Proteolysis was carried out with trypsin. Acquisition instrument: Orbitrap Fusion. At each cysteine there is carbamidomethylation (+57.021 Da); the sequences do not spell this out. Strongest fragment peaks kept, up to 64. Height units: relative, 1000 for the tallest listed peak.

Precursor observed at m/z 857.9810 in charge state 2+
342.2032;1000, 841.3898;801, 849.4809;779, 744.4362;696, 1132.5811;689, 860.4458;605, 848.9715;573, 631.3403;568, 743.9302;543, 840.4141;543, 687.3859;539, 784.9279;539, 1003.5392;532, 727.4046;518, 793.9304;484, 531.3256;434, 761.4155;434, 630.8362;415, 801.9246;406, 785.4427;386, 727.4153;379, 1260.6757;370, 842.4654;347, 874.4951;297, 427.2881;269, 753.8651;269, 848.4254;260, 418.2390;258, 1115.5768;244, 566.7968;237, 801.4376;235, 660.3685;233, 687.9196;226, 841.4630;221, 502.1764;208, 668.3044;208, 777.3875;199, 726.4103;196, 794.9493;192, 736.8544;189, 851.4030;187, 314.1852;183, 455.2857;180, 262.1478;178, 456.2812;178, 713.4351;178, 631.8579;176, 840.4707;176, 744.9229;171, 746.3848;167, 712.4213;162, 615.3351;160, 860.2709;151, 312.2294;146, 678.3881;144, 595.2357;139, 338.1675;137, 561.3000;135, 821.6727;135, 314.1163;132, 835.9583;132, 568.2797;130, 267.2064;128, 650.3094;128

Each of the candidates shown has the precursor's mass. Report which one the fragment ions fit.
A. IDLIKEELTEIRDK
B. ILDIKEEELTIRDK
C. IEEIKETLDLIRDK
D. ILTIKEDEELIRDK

A fits best. Counting the matched b and y ions gives 19 for A, 16 for B, 5 for C and 5 for D.

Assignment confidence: 0.99
Annotation: b3 = 342.2032, y3 = 418.2390, a4 = 427.2881, b4 = 455.2857, y4 = 531.3256, y9++ = 566.7968, y10++ = 630.8362, y10++ iso1 = 631.3403, y5 = 660.3685, y11++ = 687.3859, b6 = 712.4213, b12++ = 727.4153, y12++ = 743.9302, y12++ iso1 = 744.4362, y6 = 761.4155, b13++ = 784.9279, y13++ = 801.4376, b7 = 841.4630, prec-H2O++ = 848.9715, prec-H2O++ iso1 = 849.4809, y7 = 874.4951, y8 = 1003.5392, y9 = 1132.5811, y10 = 1260.6757